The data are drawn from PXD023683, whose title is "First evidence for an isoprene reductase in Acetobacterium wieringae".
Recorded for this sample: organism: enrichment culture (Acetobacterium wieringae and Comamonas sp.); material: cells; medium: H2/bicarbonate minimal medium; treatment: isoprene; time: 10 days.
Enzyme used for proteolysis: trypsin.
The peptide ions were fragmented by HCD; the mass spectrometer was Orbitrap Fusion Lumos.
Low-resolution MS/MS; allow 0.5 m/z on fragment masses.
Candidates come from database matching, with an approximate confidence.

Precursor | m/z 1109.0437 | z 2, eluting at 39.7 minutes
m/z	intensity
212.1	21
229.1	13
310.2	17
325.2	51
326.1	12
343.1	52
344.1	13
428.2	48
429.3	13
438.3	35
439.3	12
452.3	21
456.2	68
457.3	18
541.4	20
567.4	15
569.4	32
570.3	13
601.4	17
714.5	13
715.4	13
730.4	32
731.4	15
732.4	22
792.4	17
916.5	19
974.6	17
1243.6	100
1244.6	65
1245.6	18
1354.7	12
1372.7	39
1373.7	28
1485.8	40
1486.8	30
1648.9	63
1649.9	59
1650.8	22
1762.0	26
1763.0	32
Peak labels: y2 +YK = 310.2, y4 +AA = 452.3, y5 +D = 567.4, y6 +Y = 730.4, y8 +SV = 916.5, y11 +PTE = 1243.6, y12 +E = 1372.7, y13 +L = 1485.8, y14 +Y = 1648.9, y15 +I = 1762.0, b2 +MP = 229.1, b3 +N = 343.1, b4 +I = 456.2, b5 +I = 569.4, b6 +Y = 732.4, b8 +LE = 974.6, y12-H2O = 1354.7, b2-NH3 = 212.1, b3-H2O = 325.2, b4-H2O = 438.3, b6-H2O = 714.5, a4 = 428.2, a5 = 541.4, b4 isotope = 457.3, b5 isotope = 570.3, y6 isotope = 731.4, y11 isotope = 1244.6, y12 isotope = 1373.7, y13 isotope = 1486.8, y14 isotope = 1649.9, y15 isotope = 1763.0
Putative IDs:
1. MPNIIYLEPTESVYDAAYK | 99%
Modifications: none; Formula: C102H153N21O32S; Precursor mass error: +0.8 ppm; Intensity explained: 88%; Bonds covered: 12 of 18; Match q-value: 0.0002; Observed mass: 2216.073 Da; Order taken from the database: M1-P2, P9-E11, S12-V13, Y18-K19